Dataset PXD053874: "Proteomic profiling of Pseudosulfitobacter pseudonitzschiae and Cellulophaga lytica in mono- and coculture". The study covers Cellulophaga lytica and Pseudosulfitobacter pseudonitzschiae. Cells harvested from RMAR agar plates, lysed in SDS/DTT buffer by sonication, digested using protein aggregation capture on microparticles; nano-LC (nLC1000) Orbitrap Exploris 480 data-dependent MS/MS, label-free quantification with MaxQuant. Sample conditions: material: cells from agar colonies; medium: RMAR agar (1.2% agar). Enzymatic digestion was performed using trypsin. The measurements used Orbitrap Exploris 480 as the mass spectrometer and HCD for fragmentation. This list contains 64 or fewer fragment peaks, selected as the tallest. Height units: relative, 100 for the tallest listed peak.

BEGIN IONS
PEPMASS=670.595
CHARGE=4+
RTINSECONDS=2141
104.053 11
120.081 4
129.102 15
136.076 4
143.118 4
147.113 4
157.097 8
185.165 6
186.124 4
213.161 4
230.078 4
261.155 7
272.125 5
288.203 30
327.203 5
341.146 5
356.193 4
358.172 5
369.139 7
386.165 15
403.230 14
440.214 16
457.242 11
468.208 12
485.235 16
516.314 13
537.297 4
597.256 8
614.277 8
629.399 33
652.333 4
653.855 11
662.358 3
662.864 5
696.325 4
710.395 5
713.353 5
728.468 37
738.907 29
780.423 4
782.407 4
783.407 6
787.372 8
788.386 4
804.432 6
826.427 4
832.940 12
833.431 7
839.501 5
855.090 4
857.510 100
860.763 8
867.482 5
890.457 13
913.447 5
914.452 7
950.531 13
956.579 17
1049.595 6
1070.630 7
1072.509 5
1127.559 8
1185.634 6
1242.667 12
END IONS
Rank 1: VGNGAKEMLDGMGLEQVGLKDYLNK
Certainty: secure, 99%
Mods: none | Calculated mass: 2678.3408 Da | Bonds covered: 16 of 24 | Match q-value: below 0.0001 | Protein: Saccharopine dehydrogenase [NAD(+), L-lysine-forming] (Celly_2261, F0RFV6) | Protein's organism: Cellulophaga lytica | Measured neutral mass: 2678.351 Da | Residues whose order the peaks leave open: N3-M8, E15-Q16, G18-L19, Y22-L23
Annotation: 104.053 (immonium M) | 129.102 (a2) | 136.076 (immonium Y) | 147.113 (y1) | 157.097 (b2) | 261.155 (y2) | 537.297 (y4) | 652.333 (y5) | 653.855 (y11++) | 710.395 (y12++) | 738.907 (y13++) | 780.423 (y6) | 787.372 (b8) | 804.432 (y14++) | 832.940 (y15++) | 860.763 (y24+++) | 890.457 (y16++) | 950.531 (y8) | 1049.595 (y9) | 1072.509 (b11)
Probable co-eluting peptide: VGDNVEVLIDIR/2 at m/z 671.37, with 272.125 (b3) | 288.203 (y2) | 386.165 (b4) | 403.230 (y3) | 485.235 (b5) | 516.314 (y4) | 614.277 (b6) | 629.399 (y5) | 728.468 (y6) | 826.427 (b8) | 857.510 (y7) | 956.579 (y8) | 1242.667 (y11)